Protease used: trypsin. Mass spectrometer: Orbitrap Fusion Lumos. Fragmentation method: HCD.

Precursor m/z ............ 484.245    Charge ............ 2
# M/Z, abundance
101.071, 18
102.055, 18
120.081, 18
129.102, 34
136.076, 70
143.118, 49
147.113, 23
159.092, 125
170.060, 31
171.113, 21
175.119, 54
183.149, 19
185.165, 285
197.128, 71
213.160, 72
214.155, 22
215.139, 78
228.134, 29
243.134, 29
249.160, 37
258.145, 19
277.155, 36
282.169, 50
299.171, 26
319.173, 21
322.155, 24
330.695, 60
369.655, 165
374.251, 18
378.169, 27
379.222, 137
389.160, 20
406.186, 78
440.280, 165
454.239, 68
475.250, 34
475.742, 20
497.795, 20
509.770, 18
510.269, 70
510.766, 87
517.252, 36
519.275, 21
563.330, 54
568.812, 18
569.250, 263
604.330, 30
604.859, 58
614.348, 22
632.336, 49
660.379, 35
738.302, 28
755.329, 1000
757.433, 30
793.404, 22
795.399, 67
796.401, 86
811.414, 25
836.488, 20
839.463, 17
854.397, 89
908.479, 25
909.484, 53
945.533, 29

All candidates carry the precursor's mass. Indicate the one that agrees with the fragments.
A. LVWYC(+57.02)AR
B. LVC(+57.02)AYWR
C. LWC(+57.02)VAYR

The peptide is LVWYC(+57.02)AR (A). Per candidate, the matched b and y ions number 7 for A, 5 for B and 2 for C.

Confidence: secure
Labelled peaks: 755.329 (y5) | 185.165 (a2) | 569.250 (y4) | 369.655 (y5-NH3++) | 159.092 (immonium W) | 854.397 (y6) | 406.186 (y3) | 213.160 (b2) | 136.076 (immonium Y) | 175.119 (y1) | 738.302 (y5-NH3) | 378.169 (y5++) | 389.160 (y3-NH3)